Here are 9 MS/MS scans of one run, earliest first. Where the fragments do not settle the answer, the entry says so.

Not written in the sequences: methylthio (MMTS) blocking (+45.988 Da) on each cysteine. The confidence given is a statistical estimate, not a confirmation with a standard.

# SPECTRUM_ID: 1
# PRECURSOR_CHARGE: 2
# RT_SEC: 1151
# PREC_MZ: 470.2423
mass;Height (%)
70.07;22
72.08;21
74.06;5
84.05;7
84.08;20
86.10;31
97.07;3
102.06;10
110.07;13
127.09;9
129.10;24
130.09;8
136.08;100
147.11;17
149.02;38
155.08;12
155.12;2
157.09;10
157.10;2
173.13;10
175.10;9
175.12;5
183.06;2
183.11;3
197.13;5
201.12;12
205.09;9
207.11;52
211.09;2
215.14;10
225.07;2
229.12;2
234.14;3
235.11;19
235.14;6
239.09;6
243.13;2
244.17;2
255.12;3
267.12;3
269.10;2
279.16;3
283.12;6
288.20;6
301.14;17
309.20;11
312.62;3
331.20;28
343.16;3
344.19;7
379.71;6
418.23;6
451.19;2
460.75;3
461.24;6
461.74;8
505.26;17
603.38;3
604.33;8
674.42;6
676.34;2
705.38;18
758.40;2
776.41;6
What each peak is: 147.11 (y1 +K), 234.14 (y2 +S), 331.20 (y3 +P), 418.23 (y4 +S), 505.26 (y5 +S), 604.33 (y6 +V), 705.38 (y7 +T), 776.41 (y8 +A), 235.11 (b2 +YA), 129.10 (y1-18), 130.09 (y1-17), 344.19 (y7-18^2), 758.40 (y8-18), 379.71 (y8-18^2), 207.11 (a2), 461.24 (precursor-18^2), 173.13 (TV-28 internal), 183.11 (TV-18 internal), 201.12 (TV internal), 70.07 (Imm-P), 72.08 (Imm-V), 74.06 (Imm-T), 84.08 (Imm-K-17), 136.08 (Imm-Y)
Plausible peptides:
1. YATVSSPSK (prob. 0.99)
Elemental formula: C41H66N10O15
Calculated monoisotopic mass: 938.4709 Da
Bond coverage: 8 of 8
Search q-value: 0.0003
Source protein: OTU domain-containing protein 4 (OTUD4, Q01804)

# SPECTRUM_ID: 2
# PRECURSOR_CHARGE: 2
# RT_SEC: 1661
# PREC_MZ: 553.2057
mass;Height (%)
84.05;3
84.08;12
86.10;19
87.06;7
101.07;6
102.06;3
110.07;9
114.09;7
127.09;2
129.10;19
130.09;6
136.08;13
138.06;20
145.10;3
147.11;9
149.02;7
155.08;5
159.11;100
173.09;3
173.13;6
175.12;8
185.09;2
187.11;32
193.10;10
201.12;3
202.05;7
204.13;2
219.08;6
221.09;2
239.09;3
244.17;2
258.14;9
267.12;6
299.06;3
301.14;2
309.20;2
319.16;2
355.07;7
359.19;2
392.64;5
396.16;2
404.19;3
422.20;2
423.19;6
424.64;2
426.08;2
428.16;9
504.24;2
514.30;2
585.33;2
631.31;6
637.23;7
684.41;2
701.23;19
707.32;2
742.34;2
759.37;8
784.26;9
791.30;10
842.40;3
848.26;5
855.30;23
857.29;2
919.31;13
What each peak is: 147.11 (y1 +K), 423.19 (y3 +M[+15.9949]E), 701.23 (y5 +CE), 848.26 (y6 +M[+15.9949]), 424.64 (y6^2), 919.31 (y7 +A), 187.11 (b2 +SV), 258.14 (b3 +A), 129.10 (y1-18), 130.09 (y1-17), 359.19 (y3-64), 637.23 (y5-64), 784.26 (y6-64), 392.64 (y6-64^2), 855.30 (y7-64), 159.11 (a2), 426.08 (M[+15.9949]CE internal), 84.05 (Imm-E-18), 84.08 (Imm-K-17), 102.06 (Imm-E)
Plausible peptides:
1. SVAM[+15.9949]CEM[+15.9949]EK (prob. 0.99)
Elemental formula: C41H72N10O17S4
Calculated monoisotopic mass: 1104.3960 Da
Bond coverage: 5 of 8
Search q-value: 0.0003
Source protein: Rho-associated protein kinase 1 (ROCK1, Q13464)

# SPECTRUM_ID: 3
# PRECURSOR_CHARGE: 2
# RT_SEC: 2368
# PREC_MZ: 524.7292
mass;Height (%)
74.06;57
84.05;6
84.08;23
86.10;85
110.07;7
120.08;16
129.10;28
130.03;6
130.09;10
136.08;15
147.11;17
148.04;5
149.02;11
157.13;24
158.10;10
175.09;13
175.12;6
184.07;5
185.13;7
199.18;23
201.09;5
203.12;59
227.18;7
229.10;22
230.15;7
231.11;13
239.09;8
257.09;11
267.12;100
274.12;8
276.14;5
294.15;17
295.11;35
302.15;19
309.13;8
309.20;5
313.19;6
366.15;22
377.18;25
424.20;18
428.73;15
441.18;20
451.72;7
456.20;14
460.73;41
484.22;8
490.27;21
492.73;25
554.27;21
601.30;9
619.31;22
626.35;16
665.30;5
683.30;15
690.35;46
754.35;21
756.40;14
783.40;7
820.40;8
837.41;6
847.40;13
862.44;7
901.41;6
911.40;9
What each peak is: 147.11 (y1 +K), 294.15 (y2 +M[+15.9949]), 901.41 (y7), 129.10 (y1-18), 130.09 (y1-17), 230.15 (y2-64), 276.14 (y2-18), 837.41 (y7-64), 492.73 (precursor-64^2), 84.05 (Imm-E-18), 84.08 (Imm-K-17), 86.10 (Imm-L/I), 120.08 (Imm-F)
Plausible peptides:
1. M[+15.9949]IMSFEM[+15.9949]K (prob. 0.75)
2. MIM[+15.9949]SFEM[+15.9949]K (prob. 0.05)
3. M[+15.9949]IM[+15.9949]SFEMK (prob. 0.05)
Source protein: U2 snRNP-associated SURP motif-containing protein (U2SURP, O15042)

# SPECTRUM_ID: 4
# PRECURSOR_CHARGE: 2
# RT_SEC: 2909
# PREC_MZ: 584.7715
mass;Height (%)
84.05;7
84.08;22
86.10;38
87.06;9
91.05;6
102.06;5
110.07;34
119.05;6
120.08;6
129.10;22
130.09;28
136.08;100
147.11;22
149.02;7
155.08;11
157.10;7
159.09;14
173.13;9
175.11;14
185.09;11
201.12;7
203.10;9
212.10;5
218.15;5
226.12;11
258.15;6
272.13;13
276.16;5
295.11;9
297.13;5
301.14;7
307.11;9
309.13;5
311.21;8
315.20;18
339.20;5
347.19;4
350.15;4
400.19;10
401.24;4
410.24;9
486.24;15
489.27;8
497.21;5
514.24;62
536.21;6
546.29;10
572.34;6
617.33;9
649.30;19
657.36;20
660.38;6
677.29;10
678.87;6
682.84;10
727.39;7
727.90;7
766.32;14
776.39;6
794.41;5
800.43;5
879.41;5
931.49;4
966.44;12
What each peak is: 147.11 (y1 +K), 489.27 (y5), 546.29 (y6 +G), 617.33 (y7 +A), 766.32 (y8 +C), 879.41 (y9 +L), 966.44 (y10 +S), 203.10 (b2 +TT), 129.10 (y1-18), 130.09 (y1-17), 185.09 (b2-18), 272.13 (b3-18), 175.11 (a2), 226.12 (AGP internal), 84.08 (Imm-K-17), 86.10 (Imm-L/I)
Plausible peptides:
1. TTSLCAGPSASK (prob. 0.98)
Elemental formula: C46H81N13O18S2
Calculated monoisotopic mass: 1167.5264 Da
Bond coverage: 7 of 11
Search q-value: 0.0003
Source protein: Kanadaptin (SLC4A1AP, Q9BWU0)

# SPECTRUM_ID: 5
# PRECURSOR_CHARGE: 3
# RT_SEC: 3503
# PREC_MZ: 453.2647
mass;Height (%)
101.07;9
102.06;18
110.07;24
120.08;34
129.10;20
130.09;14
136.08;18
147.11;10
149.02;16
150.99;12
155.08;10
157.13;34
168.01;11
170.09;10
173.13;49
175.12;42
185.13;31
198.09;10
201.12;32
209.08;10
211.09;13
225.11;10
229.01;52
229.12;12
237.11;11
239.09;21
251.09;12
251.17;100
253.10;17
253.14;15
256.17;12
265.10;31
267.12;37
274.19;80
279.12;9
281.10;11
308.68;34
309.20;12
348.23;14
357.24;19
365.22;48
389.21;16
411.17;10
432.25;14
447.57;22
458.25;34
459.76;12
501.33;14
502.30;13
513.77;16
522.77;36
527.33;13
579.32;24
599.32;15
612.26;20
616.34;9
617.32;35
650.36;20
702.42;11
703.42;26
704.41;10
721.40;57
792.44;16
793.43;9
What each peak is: 175.12 (y1 +R), 274.19 (y2 +V), 389.21 (y3 +D), 502.30 (y4 +L), 617.32 (y5 +D), 527.33 (b4), 102.06 (Imm-E)
Plausible peptides:
1. RKLETLDLDVR (prob. 0.90)
Elemental formula: C58H104N18O19
Calculated monoisotopic mass: 1356.7725 Da
Bond coverage: 6 of 10
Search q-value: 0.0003
Source protein: Cyclin-T2 (CCNT2, O60583)

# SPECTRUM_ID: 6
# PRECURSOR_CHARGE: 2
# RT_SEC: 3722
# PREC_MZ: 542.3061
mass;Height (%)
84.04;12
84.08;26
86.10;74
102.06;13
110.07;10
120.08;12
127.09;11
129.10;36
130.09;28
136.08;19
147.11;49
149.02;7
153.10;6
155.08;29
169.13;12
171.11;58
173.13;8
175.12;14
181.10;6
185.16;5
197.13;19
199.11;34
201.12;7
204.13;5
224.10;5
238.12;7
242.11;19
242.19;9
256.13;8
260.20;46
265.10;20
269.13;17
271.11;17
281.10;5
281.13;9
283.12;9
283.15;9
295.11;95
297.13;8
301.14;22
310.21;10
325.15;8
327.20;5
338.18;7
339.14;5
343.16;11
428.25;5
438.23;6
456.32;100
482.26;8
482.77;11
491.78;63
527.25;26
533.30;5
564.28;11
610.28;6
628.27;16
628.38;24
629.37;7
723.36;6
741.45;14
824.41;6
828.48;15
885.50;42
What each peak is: 147.11 (y1 +K), 260.20 (y2 +L), 456.32 (y4 +PV), 741.45 (y7 +LGD), 828.48 (y8 +S), 885.50 (y9 +G), 491.78 (y10^2 +P), 199.11 (b2 +TP), 256.13 (b3 +G), 343.16 (b4 +S), 824.41 (b9), 129.10 (y1-18), 130.09 (y1-17), 242.19 (y2-18), 482.77 (y10-18^2), 181.10 (b2-18), 238.12 (b3-18), 325.15 (b4-18), 438.23 (b5-18), 610.28 (b7-18), 171.11 (a2), 533.30 (precursor-18^2), 127.09 (PG-28 internal), 155.08 (PG internal), 169.13 (PV-28 internal), 173.13 (SL-28 internal), 197.13 (PV internal), 201.12 (SL internal), 224.10 (PGS-18 internal), 242.11 (PGS internal), 310.21 (PVL internal), 527.25 (PGSLGD internal), 84.08 (Imm-K-17), 86.10 (Imm-L/I)
Plausible peptides:
1. TPGSLGDPVLK (prob. 0.99)
Elemental formula: C48H82N12O16
Calculated monoisotopic mass: 1082.5972 Da
Bond coverage: 7 of 10
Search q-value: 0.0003
Source protein: Transcription factor E2F7 (E2F7, Q96AV8)

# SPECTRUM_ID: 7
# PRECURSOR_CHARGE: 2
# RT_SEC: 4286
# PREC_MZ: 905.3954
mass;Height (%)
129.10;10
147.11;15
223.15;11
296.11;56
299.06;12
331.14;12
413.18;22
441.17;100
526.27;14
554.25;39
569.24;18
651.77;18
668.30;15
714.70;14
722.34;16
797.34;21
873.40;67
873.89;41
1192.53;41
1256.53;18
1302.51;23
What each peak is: 147.11 (y1 +K), 296.11 (y2 +C), 1256.53 (y11), 441.17 (b4), 554.25 (b5 +I), 668.30 (b6 +N), 797.34 (b7 +E), 1302.51 (b12), 651.77 (b12^2), 129.10 (y1-18), 1192.53 (y11-64), 569.24 (b11-18^2), 413.18 (a4)
Plausible peptides:
1. SSEHINEGETAM[+15.9949]LVCK (prob. 0.90)
Elemental formula: C72H120N20O28S3
Calculated monoisotopic mass: 1808.7743 Da
Bond coverage: 7 of 15
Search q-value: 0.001
Source protein: Basigin (BSG, P35613)

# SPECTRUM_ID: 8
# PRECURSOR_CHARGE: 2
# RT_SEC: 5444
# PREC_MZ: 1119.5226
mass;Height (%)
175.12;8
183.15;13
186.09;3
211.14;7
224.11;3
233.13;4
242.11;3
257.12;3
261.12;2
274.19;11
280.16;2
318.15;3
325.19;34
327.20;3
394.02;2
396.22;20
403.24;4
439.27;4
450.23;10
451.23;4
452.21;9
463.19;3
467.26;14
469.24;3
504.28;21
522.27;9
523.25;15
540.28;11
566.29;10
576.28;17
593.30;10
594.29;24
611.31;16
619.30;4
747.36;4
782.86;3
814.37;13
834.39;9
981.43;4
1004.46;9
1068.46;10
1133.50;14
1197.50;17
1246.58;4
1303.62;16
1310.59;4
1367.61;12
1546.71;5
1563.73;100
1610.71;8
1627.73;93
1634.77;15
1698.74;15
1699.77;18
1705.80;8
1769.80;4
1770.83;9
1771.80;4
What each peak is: 175.12 (y1 +R), 274.19 (y2 +V), 403.24 (y3 +E), 504.28 (y4 +T), 619.30 (y5 +D), 747.36 (y6 +Q), 834.39 (y7 +S), 981.43 (y8 +M[+15.9949]), 1068.46 (y9 +S), 1197.50 (y10 +E), 1310.59 (y11 +I), 1367.61 (y12 +G), 1627.73 (y14 +PY), 814.37 (y14^2), 1698.74 (y15 +A), 1769.80 (y16 +A), 242.11 (b3 +GSP), 469.24 (b5 +LN), 540.28 (b6 +A), 611.31 (b7 +A), 1004.46 (y9-64), 1133.50 (y10-64), 1246.58 (y11-64), 1563.73 (y14-64), 1610.71 (y14-17), 1634.77 (y15-64), 1705.80 (y16-64), 224.11 (b3-18), 451.23 (b5-18), 452.21 (b5-17), 522.27 (b6-18), 523.25 (b6-17), 593.30 (b7-18), 594.29 (b7-17), 1771.80 (b18-64), 183.15 (PL-28 internal), 186.09 (NA internal), 211.14 (PL internal), 233.13 (PY-28 internal), 257.12 (NAA internal), 261.12 (PY internal), 318.15 (PYG internal), 325.19 (PLN internal), 396.22 (PLNA internal), 467.26 (PLNAA internal)
Plausible peptides:
1. GSPLNAAPYGIESM[+15.9949]SQDTEVR (prob. 0.99)
Elemental formula: C93H148N26O36S
Calculated monoisotopic mass: 2237.0270 Da
Bond coverage: 16 of 20
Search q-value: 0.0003
Source protein: Tyrosine-protein phosphatase non-receptor type 1 (PTPN1, P18031)

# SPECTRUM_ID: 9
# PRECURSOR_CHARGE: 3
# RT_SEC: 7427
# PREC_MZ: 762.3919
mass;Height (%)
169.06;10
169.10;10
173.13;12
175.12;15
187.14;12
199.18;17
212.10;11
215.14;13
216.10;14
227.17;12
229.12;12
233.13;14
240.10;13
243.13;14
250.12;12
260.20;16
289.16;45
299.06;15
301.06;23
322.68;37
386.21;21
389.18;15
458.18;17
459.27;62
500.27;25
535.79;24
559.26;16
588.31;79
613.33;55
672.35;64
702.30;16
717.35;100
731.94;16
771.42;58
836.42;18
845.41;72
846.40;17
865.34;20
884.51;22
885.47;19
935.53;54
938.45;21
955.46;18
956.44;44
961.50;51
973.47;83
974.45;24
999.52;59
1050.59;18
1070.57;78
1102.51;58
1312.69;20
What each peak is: 175.12 (y1 +R), 289.16 (y2 +N), 459.27 (y4 +GI), 588.31 (y5 +E), 717.35 (y6 +E), 845.41 (y7 +Q), 973.47 (y8 +Q), 1102.51 (y9 +E), 559.26 (b5), 672.35 (b6 +I), 771.42 (b7 +V), 386.21 (b7^2), 999.52 (b9 +LD), 500.27 (b9^2), 1070.57 (b10 +A), 535.79 (b10^2), 1312.69 (b12 +LE), 955.46 (y8-18), 956.44 (y8-17), 935.53 (b9-64), 215.14 (LE-28 internal), 229.12 (LD internal), 243.13 (LE internal)
Plausible peptides:
1. RTPM[+15.9949]GIVLDALEQQEEGINR (prob. 0.99)
Elemental formula: C95H161N29O34S
Calculated monoisotopic mass: 2284.1481 Da
Bond coverage: 13 of 19
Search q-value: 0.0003
Source protein: PRA1 family protein 3 (ARL6IP5, O75915)

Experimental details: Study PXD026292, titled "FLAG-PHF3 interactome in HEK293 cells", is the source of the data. The sample derives from Homo sapiens. The study identifies PHF3 as a reader of the phosphorylated RNA polymerase II C-terminal domain and a regulator of transcription and mRNA stability. This dataset maps the PHF3 interactome: FLAG-tagged PHF3 was transiently expressed in HEK293T cells and immunoprecipitated with anti-FLAG beads, with empty-vector immunoprecipitations as controls, across several independent experiments. Sample conditions: strain: HEK293T; material: cells (anti-FLAG immunoprecipitate); treatment: empty vector control; time: 48 h after transfection; extract: glycine eluate, trypsin digest. Cleavage enzyme: trypsin. Fragmentation by HCD; spectra measured on Q Exactive.